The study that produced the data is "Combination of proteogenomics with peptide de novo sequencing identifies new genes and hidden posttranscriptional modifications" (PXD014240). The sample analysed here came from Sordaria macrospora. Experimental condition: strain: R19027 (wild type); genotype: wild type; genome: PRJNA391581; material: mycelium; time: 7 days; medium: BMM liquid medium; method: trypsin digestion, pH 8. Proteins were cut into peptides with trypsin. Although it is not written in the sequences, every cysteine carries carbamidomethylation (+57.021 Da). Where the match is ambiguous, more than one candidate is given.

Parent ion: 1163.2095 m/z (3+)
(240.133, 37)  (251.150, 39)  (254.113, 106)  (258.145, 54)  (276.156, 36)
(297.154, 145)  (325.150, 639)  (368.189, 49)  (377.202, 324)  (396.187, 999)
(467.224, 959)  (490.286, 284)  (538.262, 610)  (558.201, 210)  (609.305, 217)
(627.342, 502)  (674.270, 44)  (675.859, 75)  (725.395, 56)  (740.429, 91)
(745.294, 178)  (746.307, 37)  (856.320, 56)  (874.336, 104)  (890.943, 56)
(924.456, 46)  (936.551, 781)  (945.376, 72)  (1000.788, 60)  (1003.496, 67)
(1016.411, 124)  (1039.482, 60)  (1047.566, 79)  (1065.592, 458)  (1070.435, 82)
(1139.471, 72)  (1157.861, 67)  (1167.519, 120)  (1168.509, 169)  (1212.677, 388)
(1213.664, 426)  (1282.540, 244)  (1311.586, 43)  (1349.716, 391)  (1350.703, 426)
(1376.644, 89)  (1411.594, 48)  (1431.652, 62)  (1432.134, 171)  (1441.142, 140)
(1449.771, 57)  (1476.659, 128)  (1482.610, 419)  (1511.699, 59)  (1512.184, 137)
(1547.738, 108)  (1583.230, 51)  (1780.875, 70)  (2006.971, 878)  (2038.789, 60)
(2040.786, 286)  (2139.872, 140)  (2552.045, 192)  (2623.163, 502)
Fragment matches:
m/z 276.16: y2
m/z 377.20: y3
m/z 490.29: y4
m/z 627.34: y5
m/z 740.43: y6
m/z 936.55: y8
m/z 1065.59: y9
m/z 1349.72: y11
m/z 1003.50: y17^2
m/z 1311.59: y23^2
m/z 254.11: b3
m/z 325.15: b4
m/z 396.19: b5
m/z 467.22: b6
m/z 538.26: b7
m/z 609.31: b8
m/z 1167.52: b13
m/z 1282.54: b14
m/z 1411.59: b15
m/z 2552.05: b25
m/z 258.15: y2-H2O
m/z 1431.65: y25-NH3^2
m/z 297.15: a4
m/z 368.19: a5
m/z 251.15: internal IH
m/z 558.20: internal PESED
Interpretation: [-18.0106]-EAAAAAAAEKGEDDEAPESEDVHFEPVIHLTEK, 60%
Neutral mass: 3486.607 Da